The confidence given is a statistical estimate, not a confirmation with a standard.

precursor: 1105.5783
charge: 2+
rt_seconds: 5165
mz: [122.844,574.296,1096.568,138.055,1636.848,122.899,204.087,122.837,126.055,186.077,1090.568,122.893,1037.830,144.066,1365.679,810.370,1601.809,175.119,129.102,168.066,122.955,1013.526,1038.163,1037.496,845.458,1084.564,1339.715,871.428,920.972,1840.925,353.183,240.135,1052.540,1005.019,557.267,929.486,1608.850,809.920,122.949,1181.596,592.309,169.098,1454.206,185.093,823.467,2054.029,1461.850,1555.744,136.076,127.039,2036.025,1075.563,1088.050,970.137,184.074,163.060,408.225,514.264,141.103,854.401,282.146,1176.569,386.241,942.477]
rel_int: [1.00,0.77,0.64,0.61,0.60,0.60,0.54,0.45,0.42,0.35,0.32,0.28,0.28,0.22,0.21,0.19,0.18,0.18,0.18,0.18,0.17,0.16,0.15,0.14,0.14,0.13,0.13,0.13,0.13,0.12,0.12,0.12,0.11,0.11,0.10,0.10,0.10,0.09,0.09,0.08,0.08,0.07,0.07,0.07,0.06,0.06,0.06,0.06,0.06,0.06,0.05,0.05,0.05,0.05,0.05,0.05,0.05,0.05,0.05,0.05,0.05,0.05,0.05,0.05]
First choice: RIPETTFPAAARQSDIPSPR
ID confidence: probable, 90%
Modified residues: none
Precursor error: -8.3 ppm
Bond coverage: 5 of 19
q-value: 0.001
Precursor neutral mass: 2209.142 Da
Ions assigned: precursor-H2O++ at 1096.57 | y1 at 175.12 | b9 at 1013.53 | b10 at 1084.56 | y19 at 2054.03 | b19 at 2036.03 | b8 at 942.48

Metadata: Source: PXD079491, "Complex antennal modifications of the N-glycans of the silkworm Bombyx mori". The sample derives from Bombyx mori. The study characterises the N-glycome and N-glycoproteome of the silkworm Bombyx mori larvae and pupae, including virus-susceptible and virus-resistant strains, and finds glucuronylated and phosphorylcholine-modified glycans. The deposited run is a HILIC-enriched tryptic glycopeptide sample used to identify which proteins carry these glycans. Conditions of this sample: extract: HILIC glycopeptide enrichment, trypsin in-solution digest. Digestion was done with trypsin. Instrument: Q Exactive HF (fragmentation by HCD).